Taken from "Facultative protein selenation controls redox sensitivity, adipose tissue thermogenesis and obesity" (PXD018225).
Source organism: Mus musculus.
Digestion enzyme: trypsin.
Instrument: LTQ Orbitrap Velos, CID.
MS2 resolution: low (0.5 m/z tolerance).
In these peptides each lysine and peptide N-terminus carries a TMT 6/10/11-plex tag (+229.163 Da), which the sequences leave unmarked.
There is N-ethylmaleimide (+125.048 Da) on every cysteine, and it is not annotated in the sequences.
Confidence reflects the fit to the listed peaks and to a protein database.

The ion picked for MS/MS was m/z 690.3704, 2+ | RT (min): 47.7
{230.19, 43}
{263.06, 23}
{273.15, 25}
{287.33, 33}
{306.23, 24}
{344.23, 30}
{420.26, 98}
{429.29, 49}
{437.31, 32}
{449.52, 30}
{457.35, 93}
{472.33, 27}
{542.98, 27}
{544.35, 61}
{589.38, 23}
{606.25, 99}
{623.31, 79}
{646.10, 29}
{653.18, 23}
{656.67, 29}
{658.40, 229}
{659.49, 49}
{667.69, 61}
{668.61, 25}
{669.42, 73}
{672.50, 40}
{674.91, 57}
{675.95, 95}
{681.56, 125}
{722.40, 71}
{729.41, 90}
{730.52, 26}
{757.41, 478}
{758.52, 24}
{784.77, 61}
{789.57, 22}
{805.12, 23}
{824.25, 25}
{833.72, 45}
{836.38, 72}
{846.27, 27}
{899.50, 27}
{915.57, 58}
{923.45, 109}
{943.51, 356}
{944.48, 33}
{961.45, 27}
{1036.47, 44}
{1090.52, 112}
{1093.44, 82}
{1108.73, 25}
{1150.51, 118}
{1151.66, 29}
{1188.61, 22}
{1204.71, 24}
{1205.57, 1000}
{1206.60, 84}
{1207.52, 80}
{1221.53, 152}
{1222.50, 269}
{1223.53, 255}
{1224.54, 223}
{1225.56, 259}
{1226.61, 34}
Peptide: GGLSNVWFDR
ID confidence: 0.99
Modifications: only the fixed ones | Calculated mass: 1378.7196 Da | Matched intensity: 59% | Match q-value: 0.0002 | Protein: Lysophospholipase-like protein 1 (Lyplal1, Q3UFF7) | Protein positions: 72-81 | Taxon: Mus musculus | Residues the ladder does not order: none
Marked peaks: 273.15 y2-NH3, 344.23 b2, 420.26 y3-NH3, 429.29 a3, 437.31 y3, 457.35 b3, 544.35 b4, 606.25 y4-NH3, 623.31 y4, 658.40 b5, 659.49 b5+i, 681.56 parent-H2O²⁺, 722.40 y5, 729.41 a6, 757.41 b6, 758.52 b6+i, 836.38 y6, 923.45 y7, 943.51 b7, 944.48 b7+i, 1036.47 y8, 1090.52 b8, 1093.44 y9, 1188.61 b9-NH3, 1205.57 b9, 1206.60 b9+i